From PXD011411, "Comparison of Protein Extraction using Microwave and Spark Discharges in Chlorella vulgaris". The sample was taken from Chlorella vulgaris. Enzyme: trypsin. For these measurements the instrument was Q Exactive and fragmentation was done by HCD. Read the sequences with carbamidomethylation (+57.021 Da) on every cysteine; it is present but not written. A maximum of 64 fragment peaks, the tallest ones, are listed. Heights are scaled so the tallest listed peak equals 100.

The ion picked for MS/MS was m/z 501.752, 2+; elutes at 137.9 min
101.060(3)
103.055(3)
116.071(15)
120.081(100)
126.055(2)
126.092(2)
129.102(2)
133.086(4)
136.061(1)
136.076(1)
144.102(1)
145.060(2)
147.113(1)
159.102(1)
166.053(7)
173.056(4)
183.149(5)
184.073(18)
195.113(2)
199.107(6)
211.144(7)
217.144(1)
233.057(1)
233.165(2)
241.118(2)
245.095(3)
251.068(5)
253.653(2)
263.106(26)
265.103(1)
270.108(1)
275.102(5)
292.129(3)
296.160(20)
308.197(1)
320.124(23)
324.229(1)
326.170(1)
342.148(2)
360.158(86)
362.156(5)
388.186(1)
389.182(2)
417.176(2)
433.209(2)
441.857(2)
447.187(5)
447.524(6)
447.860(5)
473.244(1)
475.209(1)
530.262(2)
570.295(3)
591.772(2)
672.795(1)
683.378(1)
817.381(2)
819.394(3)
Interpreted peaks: 166.053 -> y1, 263.106 -> y2, 360.158 -> y3, 473.244 -> y4, 570.295 -> y5, 683.378 -> y6, 173.056 -> b2, 320.124 -> b3, 433.209 -> b4, 530.262 -> b5, 199.107 -> y2-64, 245.095 -> y2-18, 296.160 -> y3-64, 342.148 -> y3-18, 145.060 -> a2, 292.129 -> a3, 183.149 -> int(LP-28), 195.113 -> int(PP), 211.144 -> int(LP), 308.197 -> int(PLP), 324.229 -> int(LPL), 120.081 -> imm(F)
Best candidate: DGFLPLPPM[Oxidation] [99%]
Elemental formula: C47H71N9O13S
Monoisotopic mass: 1001.4892 Da
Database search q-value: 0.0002
Species: Chlorella vulgaris
Residues the ladder does not order: D1-G2